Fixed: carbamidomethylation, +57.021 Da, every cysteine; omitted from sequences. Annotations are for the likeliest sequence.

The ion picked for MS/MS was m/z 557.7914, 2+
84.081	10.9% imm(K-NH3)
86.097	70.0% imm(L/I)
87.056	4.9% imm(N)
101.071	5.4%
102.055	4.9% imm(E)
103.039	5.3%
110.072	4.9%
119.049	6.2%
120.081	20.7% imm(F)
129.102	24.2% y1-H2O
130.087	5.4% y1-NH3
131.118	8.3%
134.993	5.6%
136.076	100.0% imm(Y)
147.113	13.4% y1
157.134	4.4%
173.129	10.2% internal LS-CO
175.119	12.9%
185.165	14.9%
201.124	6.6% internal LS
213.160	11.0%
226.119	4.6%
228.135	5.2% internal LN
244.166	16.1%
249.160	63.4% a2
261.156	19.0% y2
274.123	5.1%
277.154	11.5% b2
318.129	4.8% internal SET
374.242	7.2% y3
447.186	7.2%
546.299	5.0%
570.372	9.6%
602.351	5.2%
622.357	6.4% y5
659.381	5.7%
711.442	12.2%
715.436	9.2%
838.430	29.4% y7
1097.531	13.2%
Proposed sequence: YLSETFLNK
Chance of being right: 0.99
Close rivals: -
Molecular formula: C52H79N11O16; Cleavages seen: 5 of 8; Protein: RNA exonuclease 1 (RNH70, P53331); Species: Saccharomyces cerevisiae; Order not fixed by the main ion series: Y1-L2, S3-E4, T5-F6

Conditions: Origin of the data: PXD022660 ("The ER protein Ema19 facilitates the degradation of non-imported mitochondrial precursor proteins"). Organisms in this study: Chlamydomonas reinhardtii and Saccharomyces cerevisiae. The proteins had been digested by trypsin. The instrument used was Q Exactive HF. Processing: isotope clusters collapsed and converted to charge 1; other peaks left as measured.